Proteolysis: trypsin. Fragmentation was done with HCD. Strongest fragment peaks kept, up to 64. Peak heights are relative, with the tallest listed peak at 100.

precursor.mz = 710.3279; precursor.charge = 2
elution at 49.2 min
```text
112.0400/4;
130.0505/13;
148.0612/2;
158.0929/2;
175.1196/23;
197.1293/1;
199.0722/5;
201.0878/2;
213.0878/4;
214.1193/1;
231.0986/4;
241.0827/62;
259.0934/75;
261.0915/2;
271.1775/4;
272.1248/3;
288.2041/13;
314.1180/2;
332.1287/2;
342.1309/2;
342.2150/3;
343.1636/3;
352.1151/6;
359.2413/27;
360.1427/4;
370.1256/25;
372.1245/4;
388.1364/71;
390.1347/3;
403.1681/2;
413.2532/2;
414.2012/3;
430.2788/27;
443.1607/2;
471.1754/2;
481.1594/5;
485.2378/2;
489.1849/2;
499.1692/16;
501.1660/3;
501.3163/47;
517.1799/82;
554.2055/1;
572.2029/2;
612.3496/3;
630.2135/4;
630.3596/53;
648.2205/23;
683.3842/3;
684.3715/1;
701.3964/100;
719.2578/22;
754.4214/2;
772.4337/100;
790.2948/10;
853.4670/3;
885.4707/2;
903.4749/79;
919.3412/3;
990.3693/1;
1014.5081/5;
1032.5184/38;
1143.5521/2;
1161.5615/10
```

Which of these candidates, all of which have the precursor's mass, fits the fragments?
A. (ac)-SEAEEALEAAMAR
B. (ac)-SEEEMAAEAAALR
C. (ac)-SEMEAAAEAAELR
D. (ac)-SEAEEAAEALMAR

Pick B, (ac)-SEEEMAAEAAALR. b and y ions matched: 4 for A, 20 for B, 6 for C and 4 for D.

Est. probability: 0.99
Ions assigned:
772.4337,y8
701.3964,y7
517.1799,b4
903.4749,y9
259.0934,b2
388.1364,b3
241.0827,b2-H2O
630.3596,y6
501.3163,y5
1032.5184,y10
430.2788,y4
359.2413,y3
370.1256,b3-H2O
648.2205,b5
175.1196,y1
719.2578,b6
499.1692,b4-H2O
288.2041,y2
130.0505,b1
1161.5615,y11
790.2948,b7
1014.5081,y10-H2O
360.1427,a3
630.2135,b5-H2O
372.1245,internal-EEM-H2O
271.1775,y2-NH3
231.0986,a2
612.3496,y6-H2O
272.1248,internal-AAE
683.3842,y7-H2O
343.1636,internal-AAEA
390.1347,internal-EEM
342.2150,y3-NH3
919.3412,b8
314.1180,internal-EMA-H2O
754.4214,y8-H2O
261.0915,internal-EM
489.1849,a4
1143.5521,y11-H2O
201.0878,internal-AE
403.1681,internal-EMAA
158.0929,y1-NH3
885.4707,y9-H2O
332.1287,internal-EMA
413.2532,y4-NH3
684.3715,y7-NH3
990.3693,b9
214.1193,internal-AAA